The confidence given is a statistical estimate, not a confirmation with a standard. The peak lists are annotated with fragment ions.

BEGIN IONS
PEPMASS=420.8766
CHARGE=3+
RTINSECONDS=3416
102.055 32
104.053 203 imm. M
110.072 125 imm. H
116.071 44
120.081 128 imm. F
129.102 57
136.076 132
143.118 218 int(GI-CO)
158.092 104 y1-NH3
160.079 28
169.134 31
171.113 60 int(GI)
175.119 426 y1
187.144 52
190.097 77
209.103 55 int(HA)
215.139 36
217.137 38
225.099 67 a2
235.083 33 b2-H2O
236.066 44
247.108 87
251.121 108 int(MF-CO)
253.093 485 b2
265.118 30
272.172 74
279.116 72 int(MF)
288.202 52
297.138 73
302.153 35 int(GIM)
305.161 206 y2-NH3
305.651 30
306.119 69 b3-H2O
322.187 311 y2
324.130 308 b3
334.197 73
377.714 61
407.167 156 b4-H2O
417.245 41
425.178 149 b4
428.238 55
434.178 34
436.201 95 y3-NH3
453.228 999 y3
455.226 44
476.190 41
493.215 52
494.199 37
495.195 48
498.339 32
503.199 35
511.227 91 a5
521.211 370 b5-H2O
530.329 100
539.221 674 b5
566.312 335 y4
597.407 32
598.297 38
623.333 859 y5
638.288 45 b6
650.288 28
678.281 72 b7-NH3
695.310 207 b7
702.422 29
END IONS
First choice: DHATNVGIMFR [99%]
Modified residues: none
Chemical formula: C54H85N17O16S
Calculated mass: 1259.6081 Da
Explained intensity: 81%
From protein: Fumarylacetoacetase (fah, A0A8C4GL82)
Residues: 132-142
Observed mass: 1259.608 Da

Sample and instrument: Derived from Dicentrarchus labrax. Sample details: material: liver; time: 85 days of feeding. Digestion protease: trypsin. Data acquired on Q Exactive.